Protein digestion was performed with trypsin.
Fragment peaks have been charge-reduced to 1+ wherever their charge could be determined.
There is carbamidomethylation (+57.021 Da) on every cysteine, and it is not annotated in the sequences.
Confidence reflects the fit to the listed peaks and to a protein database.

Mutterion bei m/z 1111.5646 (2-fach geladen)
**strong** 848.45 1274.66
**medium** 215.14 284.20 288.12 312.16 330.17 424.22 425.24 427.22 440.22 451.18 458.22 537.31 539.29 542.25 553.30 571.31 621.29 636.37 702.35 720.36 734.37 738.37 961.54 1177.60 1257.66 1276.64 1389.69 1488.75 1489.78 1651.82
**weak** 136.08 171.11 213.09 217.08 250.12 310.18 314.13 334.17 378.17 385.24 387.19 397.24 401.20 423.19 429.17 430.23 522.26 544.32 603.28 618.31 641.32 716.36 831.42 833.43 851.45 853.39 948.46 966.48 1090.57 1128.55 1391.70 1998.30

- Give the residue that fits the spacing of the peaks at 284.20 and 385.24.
  Gap of 101.04 observed, consistent with residue mass 101.05 for threonine (T).

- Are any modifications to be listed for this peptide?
  No, nothing to report.

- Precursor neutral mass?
  It is 2221.115 Da, since (m/z − 1.00728) × 2 gives that value.

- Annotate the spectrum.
  136.08  immonium Y
171.11  b2
213.09  int(DP)
215.14  int(IT)
217.08  int(TD)
284.20  b3
288.12  int(TDA)
310.18  y2
312.16  int(VDP)
314.13  int(PSE)
330.17  int(ITD)
334.17  int(AYV)
385.24  b4
401.20  int(ITDA)
424.22  y3
425.24  int(LPDV)
427.22  int(PSEL)
451.18  int(TDAY)
537.31  y4
539.29  int(PDVIN)
553.30  b6-H2O
571.31  b6
636.37  y5
702.35  int(PDVINY)
716.36  b7-H2O
734.37  b7
831.42  y7-NH3
848.45  y7
948.46  b9
961.54  y8
1090.57  y9
1177.60  y10
1274.66  y11
1389.69  y12
1488.75  y13
1651.82  y14

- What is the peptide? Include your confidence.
  GLITDAYVDPSELPDVINYK
Probability: 99%

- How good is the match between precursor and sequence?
  Referenced to the computed m/z of 1111.5650, the error is -0.4 ppm.

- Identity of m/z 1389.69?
  Ion: y12. m/z: 1389.69. Corresponds to the last 12 residues (DPSELPDVINYK), charge 1+.